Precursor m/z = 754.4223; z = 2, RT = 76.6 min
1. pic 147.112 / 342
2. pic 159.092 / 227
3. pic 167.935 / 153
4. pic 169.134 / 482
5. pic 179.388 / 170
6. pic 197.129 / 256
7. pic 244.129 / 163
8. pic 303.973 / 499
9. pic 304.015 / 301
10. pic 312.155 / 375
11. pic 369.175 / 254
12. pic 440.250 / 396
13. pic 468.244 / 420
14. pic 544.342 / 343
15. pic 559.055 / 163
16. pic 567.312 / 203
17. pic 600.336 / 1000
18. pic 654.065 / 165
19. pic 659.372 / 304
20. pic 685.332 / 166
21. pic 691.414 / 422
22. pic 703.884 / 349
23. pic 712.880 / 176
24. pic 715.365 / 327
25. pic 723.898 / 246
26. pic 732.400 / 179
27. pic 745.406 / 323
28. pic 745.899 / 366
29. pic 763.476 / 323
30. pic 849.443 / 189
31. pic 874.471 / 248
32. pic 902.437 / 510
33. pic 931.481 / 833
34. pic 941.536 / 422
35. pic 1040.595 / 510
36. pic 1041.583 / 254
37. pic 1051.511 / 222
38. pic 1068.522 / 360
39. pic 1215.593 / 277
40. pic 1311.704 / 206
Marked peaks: y1 +K (147.112); y5 (600.336); y6 +D (715.365); y8 +LI (941.536); y9 +V (1040.595); y12 +DGV (1311.704); b2 +PV (197.129); b3 +D (312.155); b4 +G (369.175); b5 +V (468.244); b6 +V (567.312); a2 (169.134); a5 (440.250); p-17^2+ (745.899)
Peptide candidates:
- PVDGVVLIDPEQVK (prob. 99%)
Mods: none | Explained intensity: 42% | Bond coverage: 8 of 13 | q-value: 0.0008 | Protein match: S-arrestin (sagb, Q4V8R0) | Organism: Danio rerio | Measured neutral mass: 1506.830 Da | Order not fixed by the main ion series: P1-V2, P10-V13

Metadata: Sample from Danio rerio. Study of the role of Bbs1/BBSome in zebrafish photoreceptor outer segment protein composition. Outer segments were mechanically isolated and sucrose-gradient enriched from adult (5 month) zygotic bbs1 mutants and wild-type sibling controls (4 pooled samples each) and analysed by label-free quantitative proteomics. The sample: material: photoreceptor outer segments (retina); genotype: bbs1 knockout; time: adult, 5 months; extract: sucrose gradient enriched outer segments. The peptides come from proteins digested with trypsin. Spectra from Q Exactive HF, fragmentation method HCD.